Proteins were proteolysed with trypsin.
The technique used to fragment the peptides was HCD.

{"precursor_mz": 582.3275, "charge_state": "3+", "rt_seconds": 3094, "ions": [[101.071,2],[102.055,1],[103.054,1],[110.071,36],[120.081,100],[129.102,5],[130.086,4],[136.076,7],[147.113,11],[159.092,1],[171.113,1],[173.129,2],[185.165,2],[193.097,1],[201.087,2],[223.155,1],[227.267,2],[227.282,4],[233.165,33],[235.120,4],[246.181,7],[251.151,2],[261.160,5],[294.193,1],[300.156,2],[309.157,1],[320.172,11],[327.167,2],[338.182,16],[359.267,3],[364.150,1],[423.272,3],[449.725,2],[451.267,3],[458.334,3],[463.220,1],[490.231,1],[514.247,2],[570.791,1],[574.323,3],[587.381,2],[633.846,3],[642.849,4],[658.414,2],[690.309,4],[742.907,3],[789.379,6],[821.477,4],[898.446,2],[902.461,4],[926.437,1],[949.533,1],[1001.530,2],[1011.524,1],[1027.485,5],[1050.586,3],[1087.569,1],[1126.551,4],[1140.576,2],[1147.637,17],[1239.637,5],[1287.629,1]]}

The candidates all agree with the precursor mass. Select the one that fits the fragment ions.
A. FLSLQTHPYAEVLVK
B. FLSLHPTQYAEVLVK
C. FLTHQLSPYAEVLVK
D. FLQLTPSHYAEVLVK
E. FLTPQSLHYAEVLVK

It is B, FLSLHPTQYAEVLVK.

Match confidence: near certain, 99%
Peak identities:
m/z 101.071: immonium Q
m/z 102.055: immonium E
m/z 110.071: immonium H
m/z 120.081: immonium F
m/z 129.102: y1-H2O
m/z 130.086: y1-NH3
m/z 136.076: immonium Y
m/z 147.113: y1
m/z 201.087: AE internal
m/z 223.155: LH-CO internal
m/z 233.165: a2
m/z 235.120: HP internal
m/z 246.181: y2
m/z 251.151: LH internal
m/z 261.160: b2
m/z 294.193: y5 2+
m/z 300.156: AEV internal
m/z 309.157: PTQ-H2O internal
m/z 320.172: SLH-H2O internal
m/z 327.167: PTQ internal
m/z 338.182: SLH internal
m/z 359.267: y3
m/z 364.150: YAE internal
m/z 451.267: LSLH internal
m/z 458.334: y4
m/z 463.220: YAEV internal
m/z 490.231: PTQY internal
m/z 570.791: b10-H2O 2+
m/z 574.323: y10 2+
m/z 587.381: y5
m/z 633.846: y11-H2O 2+
m/z 642.849: y11 2+
m/z 658.414: y6
m/z 690.309: PTQYAE internal
m/z 742.907: y13 2+
m/z 821.477: y7
m/z 949.533: y8
m/z 1050.586: y9
m/z 1087.569: b9
m/z 1140.576: b10-H2O
m/z 1147.637: y10
m/z 1287.629: b11